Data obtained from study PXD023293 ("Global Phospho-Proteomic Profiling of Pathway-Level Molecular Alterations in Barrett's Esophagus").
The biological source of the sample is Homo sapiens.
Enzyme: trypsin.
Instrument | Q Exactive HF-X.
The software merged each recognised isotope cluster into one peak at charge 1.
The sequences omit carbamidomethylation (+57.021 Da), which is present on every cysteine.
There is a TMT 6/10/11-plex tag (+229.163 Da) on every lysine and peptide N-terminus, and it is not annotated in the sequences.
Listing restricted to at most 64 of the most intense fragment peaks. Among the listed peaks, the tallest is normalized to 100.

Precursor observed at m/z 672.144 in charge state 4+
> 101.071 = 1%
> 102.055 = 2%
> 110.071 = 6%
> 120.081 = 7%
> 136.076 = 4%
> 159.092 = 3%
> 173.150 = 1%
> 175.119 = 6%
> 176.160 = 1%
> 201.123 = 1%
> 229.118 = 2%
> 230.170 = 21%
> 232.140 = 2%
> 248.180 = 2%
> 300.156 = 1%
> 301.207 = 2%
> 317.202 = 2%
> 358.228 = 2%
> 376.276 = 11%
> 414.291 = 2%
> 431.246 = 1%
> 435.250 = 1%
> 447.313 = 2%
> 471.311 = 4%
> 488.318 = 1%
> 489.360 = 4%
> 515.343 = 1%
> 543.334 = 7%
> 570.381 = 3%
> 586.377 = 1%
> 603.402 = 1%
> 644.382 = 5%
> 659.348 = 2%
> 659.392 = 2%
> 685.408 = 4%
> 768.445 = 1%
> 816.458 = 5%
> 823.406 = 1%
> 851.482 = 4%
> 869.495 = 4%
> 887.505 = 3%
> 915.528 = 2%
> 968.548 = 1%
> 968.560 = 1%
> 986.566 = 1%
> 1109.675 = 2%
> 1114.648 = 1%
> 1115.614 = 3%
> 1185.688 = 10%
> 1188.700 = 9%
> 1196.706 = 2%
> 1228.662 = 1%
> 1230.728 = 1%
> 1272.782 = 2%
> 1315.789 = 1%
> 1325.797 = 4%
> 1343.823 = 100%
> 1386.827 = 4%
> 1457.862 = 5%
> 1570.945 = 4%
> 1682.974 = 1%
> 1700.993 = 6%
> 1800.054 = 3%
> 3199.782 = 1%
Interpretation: QLVDTTVELANKVGAAEIISR
P(correct): 0.99
PTMs: only the fixed ones
Elemental formula: C112[13C]8H207N29[15N]2O37
Calculated monoisotopic mass: 2684.5478 Da
Intensity explained: 27%
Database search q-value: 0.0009
From protein: Splicing factor 3B subunit 1 (SF3B1, O75533)
Measured neutral mass: 2684.547 Da
Identified fragments: 101.071 immonium Q; 102.055 immonium E; 175.119 y1; 230.170 whole tag; 358.228 b1; 471.311 b2; 488.318 y4; 570.381 b3; 685.408 b4; 768.445 b5-H2O; 816.458 y8; 869.495 b6-H2O; 887.505 b6; 915.528 y9; 968.560 b7-H2O; 986.566 b7; 1115.614 b8; 1272.782 y10; 1386.827 y11; 1457.862 y12; 1570.945 y13; 1682.974 y14-NH3